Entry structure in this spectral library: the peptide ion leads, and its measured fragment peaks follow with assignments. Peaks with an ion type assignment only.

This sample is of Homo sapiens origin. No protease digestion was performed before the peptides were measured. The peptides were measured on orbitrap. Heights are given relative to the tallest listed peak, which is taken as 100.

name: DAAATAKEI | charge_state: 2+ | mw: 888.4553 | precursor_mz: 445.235
M/Z          Abund        Ion
159.0764     100          a2
187.0713     82           b2
258.1088     24           b3
389.2393     19           y3
430.2300     16           int TAKE
226.1187     13           int AAT-18
244.1295     8            int AAT
301.1872     8            int TAK
460.2764     7            y4
132.1019     7            y1
561.3239     6            y5
632.3624     6            y6
329.1818     5            int AKE
315.1663     4            b7^2+
311.1717     3            int AKE-18
543.3138     3            y5-18
614.3521     3            y6-18
703.4007     3            y7
283.1768     3            int TAK-18
307.6789     2            y6-18^2+
758.3694     2            b8
412.1821     2            b5-18
329.1457     2            b4
685.3907     2            y7-18
343.1972     2            y7-18^2+
240.0979     2            b3-18
261.1448     2            y2
END
Assignment confidence: 99%

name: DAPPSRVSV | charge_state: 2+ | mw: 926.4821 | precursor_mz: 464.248
M/Z          Abund        Ion
644.3724     100          y6
741.4252     46           y7
159.0764     13           a2
547.3204     7            y5
187.0713     3            b2
626.3625     2            y6-18
627.3474     2            y6-17
141.1023     2            int AP-28
341.1932     2            int PSR
169.0972     1            int AP
118.0864     1            y1
205.1184     1            y2
724.3962     1            y7-17
723.4146     1            y7-18
END
Assignment confidence: 99%